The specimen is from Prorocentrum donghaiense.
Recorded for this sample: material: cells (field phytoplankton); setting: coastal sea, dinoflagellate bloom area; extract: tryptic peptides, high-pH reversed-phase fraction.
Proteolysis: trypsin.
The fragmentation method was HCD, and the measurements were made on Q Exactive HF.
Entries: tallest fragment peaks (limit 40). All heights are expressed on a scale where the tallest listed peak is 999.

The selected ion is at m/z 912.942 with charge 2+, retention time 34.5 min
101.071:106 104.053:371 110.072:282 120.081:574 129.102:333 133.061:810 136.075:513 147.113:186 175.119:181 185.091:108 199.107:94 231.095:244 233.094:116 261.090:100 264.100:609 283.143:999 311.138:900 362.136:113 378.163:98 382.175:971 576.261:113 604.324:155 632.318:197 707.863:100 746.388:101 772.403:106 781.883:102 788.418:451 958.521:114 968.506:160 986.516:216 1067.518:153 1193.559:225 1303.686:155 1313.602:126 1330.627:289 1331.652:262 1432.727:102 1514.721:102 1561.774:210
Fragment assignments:
a2: 283.143
b3: 382.175
b2: 311.138
y1: 133.061
y2: 264.100
imm F: 120.081
imm Y: 136.075
b6: 788.418
imm M: 104.053
y11: 1330.627
imm H: 110.072
internal TE: 231.095
y10: 1193.559
b8: 986.516
b13: 1561.774
b5: 632.318
b8-H2O: 968.506
a5: 604.324
y11-NH3: 1313.602
internal EM-CO: 233.094
a8: 958.521
internal PTFTE: 576.261
internal TEM: 362.136
b12: 1432.727
internal EM: 261.090
b12-H2O++: 707.863
internal FTE: 378.163
internal PT: 199.107
Candidates:
#1 FYAIHRPTPTFTEMN (prob. 99%)
Chemical formula: C84H121N21O23S | Calculated monoisotopic mass: 1823.8665 Da | Bond coverage: 9 of 14 | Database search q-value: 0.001 | Cleavage: one end was not made by the enzyme | Residues whose order the peaks leave open: F1-Y2, P7-T8, P9-T12